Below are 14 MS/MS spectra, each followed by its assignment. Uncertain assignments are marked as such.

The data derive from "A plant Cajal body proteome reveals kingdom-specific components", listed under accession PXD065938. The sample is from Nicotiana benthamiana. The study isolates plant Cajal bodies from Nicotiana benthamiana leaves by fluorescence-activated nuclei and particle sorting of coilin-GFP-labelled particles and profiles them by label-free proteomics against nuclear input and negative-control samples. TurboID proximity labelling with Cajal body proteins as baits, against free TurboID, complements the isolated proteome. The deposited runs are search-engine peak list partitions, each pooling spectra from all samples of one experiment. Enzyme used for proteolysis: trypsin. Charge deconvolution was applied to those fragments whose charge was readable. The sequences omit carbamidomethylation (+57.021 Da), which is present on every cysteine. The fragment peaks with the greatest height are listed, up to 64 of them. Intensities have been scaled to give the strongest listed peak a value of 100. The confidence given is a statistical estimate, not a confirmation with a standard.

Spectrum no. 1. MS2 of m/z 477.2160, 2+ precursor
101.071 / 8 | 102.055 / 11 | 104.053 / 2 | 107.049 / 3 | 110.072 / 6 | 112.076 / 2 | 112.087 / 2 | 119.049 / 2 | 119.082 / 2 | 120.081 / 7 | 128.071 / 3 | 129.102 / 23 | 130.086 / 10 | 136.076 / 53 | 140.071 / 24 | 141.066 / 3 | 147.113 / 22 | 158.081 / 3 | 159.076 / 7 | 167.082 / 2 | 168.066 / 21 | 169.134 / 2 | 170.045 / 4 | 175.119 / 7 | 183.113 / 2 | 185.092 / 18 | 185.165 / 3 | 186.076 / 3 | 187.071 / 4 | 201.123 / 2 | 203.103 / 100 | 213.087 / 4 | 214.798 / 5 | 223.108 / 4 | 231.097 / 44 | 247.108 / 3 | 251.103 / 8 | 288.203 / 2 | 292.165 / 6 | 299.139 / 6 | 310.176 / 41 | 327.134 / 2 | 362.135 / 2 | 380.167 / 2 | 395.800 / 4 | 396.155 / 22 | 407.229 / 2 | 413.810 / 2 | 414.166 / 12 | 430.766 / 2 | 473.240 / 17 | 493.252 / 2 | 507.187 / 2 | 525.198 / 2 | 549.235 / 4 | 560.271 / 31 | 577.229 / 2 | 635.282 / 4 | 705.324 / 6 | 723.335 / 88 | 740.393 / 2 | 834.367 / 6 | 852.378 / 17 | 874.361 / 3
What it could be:
- TEYSYYK: probable
Precursor mass error: -0.4 ppm
Residues whose order the peaks leave open: none
Fragment assignments: a2 203.103; y5 723.335; Y immonium 136.076; b2 231.097; y2 310.176; y4 560.271; y1-H2O 129.102; internal YSY-H2O 396.155; y1 147.113; y3 473.240; y6 852.378; internal YSY 414.166; E immonium 102.055; y1-NH3 130.086; internal YS 251.103; internal YY-CO 299.139; y6-H2O 834.367; y5-H2O 705.324; y2-H2O 292.165; b2-H2O 213.087; internal YS-CO 223.108; internal YY 327.134; internal YSYY 577.229

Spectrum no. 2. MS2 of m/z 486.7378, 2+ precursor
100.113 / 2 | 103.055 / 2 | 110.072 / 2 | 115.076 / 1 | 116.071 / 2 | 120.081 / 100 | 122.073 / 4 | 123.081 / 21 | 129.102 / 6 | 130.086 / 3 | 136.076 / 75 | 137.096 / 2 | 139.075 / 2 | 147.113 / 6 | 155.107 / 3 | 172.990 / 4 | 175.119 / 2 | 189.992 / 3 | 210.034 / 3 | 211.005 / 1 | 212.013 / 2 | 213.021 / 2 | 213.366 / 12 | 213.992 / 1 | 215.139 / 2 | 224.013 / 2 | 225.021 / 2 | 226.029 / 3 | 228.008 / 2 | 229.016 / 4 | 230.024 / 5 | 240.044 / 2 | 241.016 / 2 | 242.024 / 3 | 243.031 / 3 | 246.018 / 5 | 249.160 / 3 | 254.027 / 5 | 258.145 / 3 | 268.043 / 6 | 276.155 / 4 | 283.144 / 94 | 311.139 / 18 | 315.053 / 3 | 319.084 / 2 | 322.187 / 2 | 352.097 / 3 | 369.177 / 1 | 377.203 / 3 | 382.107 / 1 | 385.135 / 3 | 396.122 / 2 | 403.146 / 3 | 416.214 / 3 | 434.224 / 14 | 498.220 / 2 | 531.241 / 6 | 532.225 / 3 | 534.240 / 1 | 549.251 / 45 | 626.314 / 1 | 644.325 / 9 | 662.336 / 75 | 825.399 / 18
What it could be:
- FYKEEEK: likely
Fragment assignments: F immonium 120.081; a2 283.144; y5 662.336; Y immonium 136.076; y6 825.399; b2 311.139; y5-H2O 644.325; y1-H2O 129.102; y1 147.113; y2 276.155; y2-H2O 258.145; y1-NH3 130.086; y4 534.240

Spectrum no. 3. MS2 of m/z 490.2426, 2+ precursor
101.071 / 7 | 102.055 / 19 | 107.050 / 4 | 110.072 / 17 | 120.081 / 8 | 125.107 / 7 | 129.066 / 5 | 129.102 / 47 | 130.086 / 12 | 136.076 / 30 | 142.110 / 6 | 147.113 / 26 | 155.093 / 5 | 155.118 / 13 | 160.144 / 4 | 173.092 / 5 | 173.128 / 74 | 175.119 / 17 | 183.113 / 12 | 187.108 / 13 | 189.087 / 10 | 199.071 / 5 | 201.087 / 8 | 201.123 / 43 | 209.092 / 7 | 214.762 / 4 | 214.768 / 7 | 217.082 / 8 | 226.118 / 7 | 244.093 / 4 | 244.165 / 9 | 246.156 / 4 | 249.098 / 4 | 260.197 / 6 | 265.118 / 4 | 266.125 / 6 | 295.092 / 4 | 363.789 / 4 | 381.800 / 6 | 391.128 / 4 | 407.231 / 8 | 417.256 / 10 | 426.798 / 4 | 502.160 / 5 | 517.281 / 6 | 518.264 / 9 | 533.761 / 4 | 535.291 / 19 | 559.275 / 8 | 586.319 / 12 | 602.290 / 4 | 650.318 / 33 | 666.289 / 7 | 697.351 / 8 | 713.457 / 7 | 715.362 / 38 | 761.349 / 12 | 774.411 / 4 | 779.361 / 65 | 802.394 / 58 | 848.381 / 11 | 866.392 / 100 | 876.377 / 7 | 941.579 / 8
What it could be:
- LSEDQM(ox)IK: confident
Precursor mass error: +1.5 ppm
Residues whose order the peaks leave open: none
Fragment assignments: y7 866.392; a2 173.128; y6 779.361; y7-CH4SO 802.394; y1-H2O 129.102; b2 201.123; y6-CH4SO 715.362; y5 650.318; y1 147.113; y4 535.291; E immonium 102.055; y1-NH3 130.086; y6-H2O 761.349; b2-H2O 183.113; y5-CH4SO 586.319; y7-H2O 848.381; internal SE-CO 189.087; y4-NH3 518.264; y3 407.231; internal SE 217.082; Q immonium 101.071; y4-H2O 517.281; y2 260.197; internal SE-H2O 199.071; internal DQM(ox) 391.128; internal DQ 244.093

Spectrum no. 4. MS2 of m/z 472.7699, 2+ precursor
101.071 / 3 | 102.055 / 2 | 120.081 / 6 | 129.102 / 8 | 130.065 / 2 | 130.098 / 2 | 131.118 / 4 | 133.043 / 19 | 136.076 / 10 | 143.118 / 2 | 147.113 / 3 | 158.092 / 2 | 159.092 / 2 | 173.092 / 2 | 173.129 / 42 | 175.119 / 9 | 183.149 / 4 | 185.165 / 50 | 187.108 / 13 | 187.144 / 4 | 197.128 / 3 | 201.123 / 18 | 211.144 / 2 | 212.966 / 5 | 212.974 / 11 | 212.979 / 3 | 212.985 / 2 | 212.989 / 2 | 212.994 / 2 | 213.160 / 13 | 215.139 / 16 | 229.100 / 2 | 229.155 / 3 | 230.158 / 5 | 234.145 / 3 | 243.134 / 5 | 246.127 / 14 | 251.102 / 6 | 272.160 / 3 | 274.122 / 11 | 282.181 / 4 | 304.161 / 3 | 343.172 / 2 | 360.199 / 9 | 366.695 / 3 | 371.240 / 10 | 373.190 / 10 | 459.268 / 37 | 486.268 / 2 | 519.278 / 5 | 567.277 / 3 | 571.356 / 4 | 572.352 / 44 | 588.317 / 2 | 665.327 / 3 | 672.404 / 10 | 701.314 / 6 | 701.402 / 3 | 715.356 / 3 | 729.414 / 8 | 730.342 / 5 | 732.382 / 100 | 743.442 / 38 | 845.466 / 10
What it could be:
- VLCIVNAR: probable
Precursor mass error: -2.2 ppm
Residues whose order the peaks leave open: N6-A7
Fragment assignments: y6 732.382; a2 185.165; y5 572.352; y4 459.268; C(cam) immonium 133.043; internal LC-CO 246.127; b2 213.160; internal LC 274.122; b3 373.190; y7 845.466; y1 175.119; y3 360.199; y6-NH3 715.356; y6++ 366.695; y3-NH3 343.172; y1-NH3 158.092

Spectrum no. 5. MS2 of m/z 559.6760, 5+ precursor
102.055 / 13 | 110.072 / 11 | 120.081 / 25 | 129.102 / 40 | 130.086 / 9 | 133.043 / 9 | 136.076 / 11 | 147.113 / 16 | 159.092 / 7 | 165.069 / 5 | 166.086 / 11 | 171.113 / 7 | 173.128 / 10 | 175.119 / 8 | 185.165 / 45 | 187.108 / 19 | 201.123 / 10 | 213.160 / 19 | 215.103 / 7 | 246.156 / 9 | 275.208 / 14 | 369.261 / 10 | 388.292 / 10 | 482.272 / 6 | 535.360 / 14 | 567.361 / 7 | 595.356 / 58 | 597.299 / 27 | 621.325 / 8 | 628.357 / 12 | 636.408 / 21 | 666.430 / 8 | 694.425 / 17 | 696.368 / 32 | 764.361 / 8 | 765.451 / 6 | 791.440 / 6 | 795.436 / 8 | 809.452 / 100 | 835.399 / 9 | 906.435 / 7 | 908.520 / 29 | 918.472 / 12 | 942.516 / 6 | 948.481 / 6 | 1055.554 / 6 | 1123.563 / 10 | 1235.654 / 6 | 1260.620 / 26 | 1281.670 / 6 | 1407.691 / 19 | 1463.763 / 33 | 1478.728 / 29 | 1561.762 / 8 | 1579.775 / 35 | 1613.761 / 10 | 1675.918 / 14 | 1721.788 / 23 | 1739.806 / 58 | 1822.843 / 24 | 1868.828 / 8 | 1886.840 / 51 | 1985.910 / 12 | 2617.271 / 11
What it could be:
- LVRPEVDVM(ox)CTAFHDNEETFLKK: confident
Precursor mass error: -1.1 ppm
Residues whose order the peaks leave open: L1-V2, P4-E5, D15-E17
Fragment assignments: b7 809.452; y14 1739.806; b5 595.356; y15 1886.840; a2 185.165; y1-H2O 129.102; y13 1579.775; b8 908.520; y12 1478.728; y10 1260.620; F immonium 120.081; y15-CH4SO 1822.843; y14-H2O 1721.788; y5 636.408; y11 1407.691; b2 213.160; internal VD-CO 187.108; b6 694.425; y1 147.113; y4 535.360; y2 275.208; E immonium 102.055; y16 1985.910; y22-CH4SO 2617.271; H immonium 110.072; b3 369.261; y3 388.292; y9 1123.563; y1-NH3 130.086; C(cam) immonium 133.043; y13-H2O 1561.762; a6 666.430; y15-H2O 1868.828; internal VD 215.103; a5 567.361; y6 765.451; internal VRPE 482.272; b7-H2O 791.440; b9 1055.554

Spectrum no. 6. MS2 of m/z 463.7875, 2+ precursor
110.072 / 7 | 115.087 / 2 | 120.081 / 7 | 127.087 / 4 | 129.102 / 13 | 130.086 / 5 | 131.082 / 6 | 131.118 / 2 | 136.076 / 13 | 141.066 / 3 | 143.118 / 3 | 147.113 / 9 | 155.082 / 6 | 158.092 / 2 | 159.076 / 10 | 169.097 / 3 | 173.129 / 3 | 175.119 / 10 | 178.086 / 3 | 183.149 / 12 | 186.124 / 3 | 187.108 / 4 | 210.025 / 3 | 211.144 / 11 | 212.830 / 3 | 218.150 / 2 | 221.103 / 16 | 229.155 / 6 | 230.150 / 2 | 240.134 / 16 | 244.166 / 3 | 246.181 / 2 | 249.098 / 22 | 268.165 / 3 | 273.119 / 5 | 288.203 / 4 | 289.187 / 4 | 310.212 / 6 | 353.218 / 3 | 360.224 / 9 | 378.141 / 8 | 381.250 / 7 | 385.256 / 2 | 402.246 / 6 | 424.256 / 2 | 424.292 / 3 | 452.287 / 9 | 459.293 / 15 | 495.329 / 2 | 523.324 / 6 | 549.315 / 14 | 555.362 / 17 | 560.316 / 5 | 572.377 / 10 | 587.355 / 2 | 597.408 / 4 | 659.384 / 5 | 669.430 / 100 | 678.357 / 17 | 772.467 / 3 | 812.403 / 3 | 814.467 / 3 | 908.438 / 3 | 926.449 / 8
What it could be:
- ASVPLVAAAK: confident
Precursor mass error: +0.8 ppm
Residues whose order the peaks leave open: A1-S2
Fragment assignments: y7 669.430; b3-H2O 240.134; y5 459.293; y1-H2O 129.102; b2 159.076; y6 572.377; y1 147.113; y4 360.224; internal PLVAA 452.287; internal PLVA 381.250; internal PLVAAA 523.324; internal VPL 310.212; a2 131.082; y1-NH3 130.086; y3 289.187; b2-H2O 141.066; y2 218.150; y5++ 230.150

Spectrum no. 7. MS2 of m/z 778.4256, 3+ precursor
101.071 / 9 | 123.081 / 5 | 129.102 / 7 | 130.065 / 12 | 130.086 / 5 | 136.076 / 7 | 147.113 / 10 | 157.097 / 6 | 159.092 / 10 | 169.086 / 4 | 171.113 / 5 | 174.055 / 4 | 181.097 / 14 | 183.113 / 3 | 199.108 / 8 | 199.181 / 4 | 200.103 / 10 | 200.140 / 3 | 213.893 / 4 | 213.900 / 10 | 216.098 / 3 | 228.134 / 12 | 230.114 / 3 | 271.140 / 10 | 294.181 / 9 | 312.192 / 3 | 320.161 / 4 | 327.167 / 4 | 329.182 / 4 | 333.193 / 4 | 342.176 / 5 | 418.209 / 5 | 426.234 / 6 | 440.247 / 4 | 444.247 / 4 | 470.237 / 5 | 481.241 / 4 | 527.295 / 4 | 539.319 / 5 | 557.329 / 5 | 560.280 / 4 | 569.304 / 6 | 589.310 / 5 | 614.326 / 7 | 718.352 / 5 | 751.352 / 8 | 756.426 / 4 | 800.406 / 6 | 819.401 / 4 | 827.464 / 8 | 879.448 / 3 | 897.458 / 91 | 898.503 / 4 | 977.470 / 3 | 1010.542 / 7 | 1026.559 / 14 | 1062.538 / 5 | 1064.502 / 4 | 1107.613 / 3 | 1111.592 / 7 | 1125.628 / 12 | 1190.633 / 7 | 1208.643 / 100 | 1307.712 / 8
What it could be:
- VGSSLIAQAAQVPTLPWSGSHVK: confident
Precursor mass error: +0.4 ppm
Residues whose order the peaks leave open: V1-G2, S3-L5, A7-Q8, G19-V22
Fragment assignments: y11 1208.643; y8 897.458; b11 1026.559; internal PT-H2O 181.097; internal QV 228.134; b12 1125.628; W immonium 159.092; y1 147.113; internal AQA 271.140; internal AQ 200.103; internal PTL-H2O 294.181; Q immonium 101.071; internal PT 199.108; y12 1307.712; b9 827.464; y6 614.326; a2 129.102; y11-H2O 1190.633; y9 1010.542; y10 1111.592; y7 800.406; b2 157.097; b5-H2O 426.234; y1-NH3 130.086; b6-H2O 539.319; internal AQAA 342.176; internal PT-CO 171.113; b6 557.329; y5 527.295; b5 444.247; b10 898.503; b8 756.426; b12-H2O 1107.613; internal PTL 312.192; y8-H2O 879.448; internal QV-CO 200.140

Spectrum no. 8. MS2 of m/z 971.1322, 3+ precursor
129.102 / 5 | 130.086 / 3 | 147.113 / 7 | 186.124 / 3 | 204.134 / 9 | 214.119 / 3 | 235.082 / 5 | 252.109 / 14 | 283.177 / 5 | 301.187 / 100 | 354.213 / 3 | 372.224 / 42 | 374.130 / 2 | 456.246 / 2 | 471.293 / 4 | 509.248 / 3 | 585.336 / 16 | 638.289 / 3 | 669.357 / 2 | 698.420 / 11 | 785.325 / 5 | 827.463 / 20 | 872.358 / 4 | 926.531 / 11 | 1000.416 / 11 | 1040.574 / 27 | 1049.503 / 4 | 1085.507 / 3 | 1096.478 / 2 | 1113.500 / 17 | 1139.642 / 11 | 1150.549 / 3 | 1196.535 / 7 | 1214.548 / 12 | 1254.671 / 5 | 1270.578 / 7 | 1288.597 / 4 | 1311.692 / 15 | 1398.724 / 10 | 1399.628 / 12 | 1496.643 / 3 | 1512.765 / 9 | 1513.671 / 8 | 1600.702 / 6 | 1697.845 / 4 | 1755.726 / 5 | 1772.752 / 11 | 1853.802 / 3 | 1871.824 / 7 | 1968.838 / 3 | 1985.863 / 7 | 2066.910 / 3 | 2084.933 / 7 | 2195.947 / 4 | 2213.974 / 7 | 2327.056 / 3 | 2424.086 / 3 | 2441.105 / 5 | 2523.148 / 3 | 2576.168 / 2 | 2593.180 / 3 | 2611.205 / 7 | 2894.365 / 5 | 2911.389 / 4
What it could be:
- NHKEEM(ox)SQLTGQNSGDVNVEINVAPGK: confident
Precursor mass error: -1.0 ppm
Residues whose order the peaks leave open: N1-H2, K3-E4, G11-Q12
Fragment assignments: y3 301.187; y4 372.224; y10 1040.574; y8 827.463; b9 1113.500; y6 585.336; y13 1311.692; b2 252.109; b10 1214.548; b12 1399.628; y9 926.531; y7 698.420; y11 1139.642; b16 1772.752; b8 1000.416; y14 1398.724; y2 204.134; y15 1512.765; b13 1513.671; b24 2611.205; b17 1871.824; b10-H2O 1196.535; b18 1985.863; b19 2084.933; b23++ 1270.578; b20 2213.974; y1 147.113; b14 1600.702; y12 1254.671; y1-H2O 129.102; b16-NH3 1755.726; b2-NH3 235.082; y3-H2O 283.177; b22 2441.105; b6 785.325; p 2911.389; y5 471.293; y17 1697.845; b7 872.358; b20-H2O 2195.947; b9-CH4SO 1049.503; y2-H2O 186.124; b4 509.248; b13-NH3 1496.643; b18-NH3 1968.838; b21 2327.056; b24-H2O 2593.180; b23-NH3 2523.148; b5 638.289; a9 1085.507; b17-H2O 1853.802; b19-H2O 2066.910; b22-NH3 2424.086; internal VN 214.119; y1-NH3 130.086; y4-H2O 354.213; b10-CH4SO 1150.549; b9-NH3 1096.478; internal NVEI 456.246; internal NSGD 374.130

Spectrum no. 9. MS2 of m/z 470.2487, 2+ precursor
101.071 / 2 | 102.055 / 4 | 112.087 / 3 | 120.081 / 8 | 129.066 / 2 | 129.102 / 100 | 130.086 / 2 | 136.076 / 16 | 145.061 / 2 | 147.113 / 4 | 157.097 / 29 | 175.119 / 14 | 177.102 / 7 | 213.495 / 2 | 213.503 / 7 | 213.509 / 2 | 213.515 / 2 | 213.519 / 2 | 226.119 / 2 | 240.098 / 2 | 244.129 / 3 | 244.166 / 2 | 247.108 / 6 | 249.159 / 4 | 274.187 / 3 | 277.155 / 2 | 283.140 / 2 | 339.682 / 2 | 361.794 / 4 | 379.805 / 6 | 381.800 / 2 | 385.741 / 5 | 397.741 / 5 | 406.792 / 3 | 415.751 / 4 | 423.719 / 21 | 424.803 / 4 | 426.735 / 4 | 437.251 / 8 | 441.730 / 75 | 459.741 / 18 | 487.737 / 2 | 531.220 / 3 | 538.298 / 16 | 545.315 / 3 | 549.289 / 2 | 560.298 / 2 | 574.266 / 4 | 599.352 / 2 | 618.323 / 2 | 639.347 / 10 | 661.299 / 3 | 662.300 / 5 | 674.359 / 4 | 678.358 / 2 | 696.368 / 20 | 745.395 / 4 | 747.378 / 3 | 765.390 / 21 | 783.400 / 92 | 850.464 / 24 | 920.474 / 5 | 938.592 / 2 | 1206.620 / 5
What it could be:
- GVSGTTYVR: confident
Precursor mass error: +0.7 ppm
Residues whose order the peaks leave open: G1-V2
Fragment assignments: a2 129.102; y7 783.400; b2 157.097; y6 696.368; Y immonium 136.076; y4 538.298; y1 175.119; y5 639.347; y3 437.251; b3 244.129; R-NH3 immonium 112.087; y2 274.187; internal SG 145.061; y6-H2O 678.358; y6-H2O++ 339.682; b3-H2O 226.119; b4-H2O 283.140

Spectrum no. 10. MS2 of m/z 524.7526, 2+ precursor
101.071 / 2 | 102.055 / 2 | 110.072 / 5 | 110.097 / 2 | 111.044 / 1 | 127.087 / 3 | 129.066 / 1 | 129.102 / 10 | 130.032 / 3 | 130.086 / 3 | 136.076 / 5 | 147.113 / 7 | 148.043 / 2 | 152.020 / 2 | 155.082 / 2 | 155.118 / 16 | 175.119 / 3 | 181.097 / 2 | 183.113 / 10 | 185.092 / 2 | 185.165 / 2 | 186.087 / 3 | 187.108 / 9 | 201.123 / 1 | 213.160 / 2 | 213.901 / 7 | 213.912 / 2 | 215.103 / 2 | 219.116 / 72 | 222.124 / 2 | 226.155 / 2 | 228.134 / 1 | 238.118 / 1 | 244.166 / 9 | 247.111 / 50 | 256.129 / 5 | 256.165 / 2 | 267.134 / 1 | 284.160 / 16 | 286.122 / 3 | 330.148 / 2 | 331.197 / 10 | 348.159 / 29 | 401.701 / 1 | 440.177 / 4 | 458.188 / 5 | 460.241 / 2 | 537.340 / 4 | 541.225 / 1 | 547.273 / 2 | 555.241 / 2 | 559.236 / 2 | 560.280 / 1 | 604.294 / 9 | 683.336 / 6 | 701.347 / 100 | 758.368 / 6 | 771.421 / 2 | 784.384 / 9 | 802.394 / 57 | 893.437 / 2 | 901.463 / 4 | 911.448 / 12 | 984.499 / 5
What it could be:
- M(ox)VTNVEPDK: possible
Fragment assignments: y6 701.347; a2 219.116; y7 802.394; b2 247.111; b3 348.159; b3-CH4SO 284.160; b2-CH4SO 183.113; y1-H2O 129.102; y7-H2O 784.384; y1 147.113; y6-H2O 683.336; y8 901.463; y1-NH3 130.086; E immonium 102.055; b3-H2O 330.148; internal VT 201.123; y7++ 401.701

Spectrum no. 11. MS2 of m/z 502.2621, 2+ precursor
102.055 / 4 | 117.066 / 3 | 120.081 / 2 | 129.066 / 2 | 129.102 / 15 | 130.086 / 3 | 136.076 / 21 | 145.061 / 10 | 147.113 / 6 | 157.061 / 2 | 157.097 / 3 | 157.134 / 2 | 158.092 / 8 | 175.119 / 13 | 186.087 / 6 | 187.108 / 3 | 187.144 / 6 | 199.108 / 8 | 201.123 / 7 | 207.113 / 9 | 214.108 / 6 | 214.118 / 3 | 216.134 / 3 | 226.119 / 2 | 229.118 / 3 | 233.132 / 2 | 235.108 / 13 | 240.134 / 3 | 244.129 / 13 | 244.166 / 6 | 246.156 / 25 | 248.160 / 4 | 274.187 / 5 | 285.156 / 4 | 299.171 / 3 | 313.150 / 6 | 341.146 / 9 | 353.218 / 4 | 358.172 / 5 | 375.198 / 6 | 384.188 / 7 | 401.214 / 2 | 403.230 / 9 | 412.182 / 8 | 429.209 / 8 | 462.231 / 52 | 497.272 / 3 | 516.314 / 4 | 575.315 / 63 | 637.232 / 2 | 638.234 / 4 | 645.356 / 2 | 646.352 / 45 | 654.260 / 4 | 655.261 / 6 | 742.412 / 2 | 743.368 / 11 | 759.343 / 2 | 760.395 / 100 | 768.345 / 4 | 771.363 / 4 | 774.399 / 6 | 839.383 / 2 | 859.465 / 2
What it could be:
- SGVNALSEAR: confident
Precursor mass error: +0.2 ppm
Residues whose order the peaks leave open: S1-G2
Fragment assignments: y7 760.395; y5 575.315; y4 462.231; y6 646.352; y2 246.156; internal GV-CO 129.102; b3 244.129; y1 175.119; y7-NH3 743.368; b2 145.061; b4-NH3 341.146; b5-NH3 412.182; b5 429.209; y1-NH3 158.092; internal LS 201.123; internal NA 186.087; y3 375.198; b4 358.172; E immonium 102.055; internal VNA 285.156; a2 117.066; internal NAL 299.171; internal GV 157.097; internal VN 214.118; a3 216.134; a5 401.214; y8 859.465; b3-H2O 226.119

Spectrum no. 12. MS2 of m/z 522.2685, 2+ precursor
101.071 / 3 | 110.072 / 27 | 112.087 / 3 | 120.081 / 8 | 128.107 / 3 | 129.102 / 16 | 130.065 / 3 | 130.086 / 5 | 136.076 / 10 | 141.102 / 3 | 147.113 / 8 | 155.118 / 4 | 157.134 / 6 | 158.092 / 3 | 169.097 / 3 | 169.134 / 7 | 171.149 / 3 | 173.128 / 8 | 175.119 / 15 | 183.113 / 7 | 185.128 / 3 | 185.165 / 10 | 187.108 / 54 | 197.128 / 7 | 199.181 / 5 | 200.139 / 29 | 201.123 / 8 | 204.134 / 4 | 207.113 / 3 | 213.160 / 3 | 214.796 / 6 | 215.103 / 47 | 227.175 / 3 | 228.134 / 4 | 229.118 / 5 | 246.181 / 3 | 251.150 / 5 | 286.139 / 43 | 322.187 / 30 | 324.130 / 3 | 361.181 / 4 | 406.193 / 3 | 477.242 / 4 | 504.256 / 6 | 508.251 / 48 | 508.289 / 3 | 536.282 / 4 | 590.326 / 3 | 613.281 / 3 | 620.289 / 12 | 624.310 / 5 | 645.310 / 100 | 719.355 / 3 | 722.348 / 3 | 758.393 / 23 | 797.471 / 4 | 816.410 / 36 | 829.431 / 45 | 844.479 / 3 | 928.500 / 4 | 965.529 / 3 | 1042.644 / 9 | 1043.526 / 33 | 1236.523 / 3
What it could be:
- DVALHGEFR: confident
Precursor mass error: +2.7 ppm
Residues whose order the peaks leave open: G6-E7
Fragment assignments: y5 645.310; a2 187.108; y4 508.251; b2 215.103; y7 829.431; b3 286.139; p 1043.526; y2 322.187; H immonium 110.072; y6 758.393; y1 175.119; F immonium 120.081; internal AL-CO 157.134; internal LH 251.150; y8 928.500; b5 536.282; y1-NH3 158.092; a5 508.289; internal HGE 324.130; b7 722.348; R-NH3 immonium 112.087; internal AL 185.128

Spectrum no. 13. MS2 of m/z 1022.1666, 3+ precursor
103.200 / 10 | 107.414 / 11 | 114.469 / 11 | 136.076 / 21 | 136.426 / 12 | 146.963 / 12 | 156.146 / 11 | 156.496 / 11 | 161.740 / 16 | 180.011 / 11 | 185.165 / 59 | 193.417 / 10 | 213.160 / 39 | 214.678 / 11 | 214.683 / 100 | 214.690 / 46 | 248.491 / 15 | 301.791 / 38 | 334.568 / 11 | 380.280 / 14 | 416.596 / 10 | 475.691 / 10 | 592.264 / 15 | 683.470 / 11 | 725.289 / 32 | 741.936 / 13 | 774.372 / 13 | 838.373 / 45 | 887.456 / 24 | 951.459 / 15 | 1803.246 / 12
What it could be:
- VLYDAEISQIHQSVTDTNVILSM(ox)DNSR: possible
Fragment assignments: a2 185.165; y7 838.373; b2 213.160; y6 725.289; y8-CH4SO 887.456; Y immonium 136.076; y8 951.459; y7-CH4SO 774.372

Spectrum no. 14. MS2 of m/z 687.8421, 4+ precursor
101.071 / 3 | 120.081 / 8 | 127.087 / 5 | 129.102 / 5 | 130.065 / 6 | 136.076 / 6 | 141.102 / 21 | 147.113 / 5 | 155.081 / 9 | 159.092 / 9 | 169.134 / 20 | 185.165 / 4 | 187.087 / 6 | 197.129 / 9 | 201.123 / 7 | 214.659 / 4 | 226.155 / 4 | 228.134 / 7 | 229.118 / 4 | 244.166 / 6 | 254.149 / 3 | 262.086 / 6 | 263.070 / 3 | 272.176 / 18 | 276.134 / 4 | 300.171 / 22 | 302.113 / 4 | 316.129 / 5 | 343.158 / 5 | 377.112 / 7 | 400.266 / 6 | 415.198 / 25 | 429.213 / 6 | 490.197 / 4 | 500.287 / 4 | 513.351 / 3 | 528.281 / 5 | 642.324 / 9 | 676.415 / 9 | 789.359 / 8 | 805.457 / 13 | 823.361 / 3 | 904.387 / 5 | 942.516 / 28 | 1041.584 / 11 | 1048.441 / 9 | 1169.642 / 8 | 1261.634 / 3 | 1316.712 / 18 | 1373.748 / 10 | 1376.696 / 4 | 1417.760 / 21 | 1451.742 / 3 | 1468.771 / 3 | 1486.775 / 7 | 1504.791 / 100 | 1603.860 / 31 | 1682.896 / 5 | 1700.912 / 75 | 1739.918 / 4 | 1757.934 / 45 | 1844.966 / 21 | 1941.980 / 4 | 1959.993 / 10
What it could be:
- LWDINM(ox)DSGPVSTFQVHEYLRPK: confident
Precursor mass error: +0.6 ppm
Residues whose order the peaks leave open: L1-W2
Fragment assignments: y12 1504.791; y14 1700.912; y15 1757.934; y13 1603.860; y7 942.516; b3 415.198; b2 300.171; y11 1417.760; y16 1844.966; internal PV-CO 169.134; a2 272.176; y10 1316.712; y6 805.457; y8 1041.584; y17 1959.993; b5 642.324; y5 676.415; b9 1048.441; internal PV 197.129; internal GP 155.081; W immonium 159.092; y9 1169.642; b6 789.359; F immonium 120.081; internal NM(ox)D 377.112; internal IN 228.134; internal DI-CO 201.123; y12-H2O 1486.775; Y immonium 136.076; y2 244.166; y3 400.266; internal NM(ox) 262.086; b4 528.281; b7 904.387; y1 147.113; y14-H2O 1682.896; y1-H2O 129.102; internal GP-CO 127.087; internal WD 302.113; internal DINM(ox) 490.197; y2-H2O 226.155; internal DI 229.118; internal FQ 276.134; y17-H2O 1941.980; a4 500.287; y15-H2O 1739.918; internal M(ox)D 263.070; Q immonium 101.071; internal GPV 254.149; y4 513.351